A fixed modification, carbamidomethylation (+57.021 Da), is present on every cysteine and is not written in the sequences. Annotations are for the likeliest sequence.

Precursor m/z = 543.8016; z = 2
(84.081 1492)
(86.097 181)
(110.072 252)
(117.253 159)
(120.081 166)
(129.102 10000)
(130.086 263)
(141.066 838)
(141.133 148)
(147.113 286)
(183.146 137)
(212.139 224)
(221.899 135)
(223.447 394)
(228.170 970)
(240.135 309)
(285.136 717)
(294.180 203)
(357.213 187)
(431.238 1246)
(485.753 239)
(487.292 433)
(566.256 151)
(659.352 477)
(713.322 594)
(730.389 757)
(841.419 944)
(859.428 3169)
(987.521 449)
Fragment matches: 147.113 is y1, 294.180 is y2, 431.238 is y3, 659.352 is y5, 730.389 is y6, 859.428 is y7, 987.521 is y8, 228.170 is b2, 357.213 is b3, 129.102 is y1-H2O, 130.086 is y1-NH3, 841.419 is y7-H2O, 485.753 is y8-NH3++, 84.081 is Imm-K-NH3, 86.097 is Imm-L/I, 110.072 is Imm-H, 120.081 is Imm-F
Proposed peptide: VKEALDHFK [0.99]
Elemental formula: C50H79N13O14
Monoisotopic mass: 1085.5869 Da
Intensity explained: 83%
Bonds covered: 7 of 8
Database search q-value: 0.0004
Protein's organism: Verticillium dahliae
Order not shown by the fragments: L5-D6

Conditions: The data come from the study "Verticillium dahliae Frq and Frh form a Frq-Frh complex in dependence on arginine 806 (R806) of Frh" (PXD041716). The sample was sourced from Verticillium dahliae JR2. Experimental condition: strain: JR2; material: mycelium; medium: simulated xylem medium; time: 2 days; extract: GFP pull-down eluate. Proteins were cut into peptides with trypsin. Mass spectrometer used: Q Exactive HF. Multiply charged fragments may be listed at their singly charged m/z, since the data were charge-deconvoluted.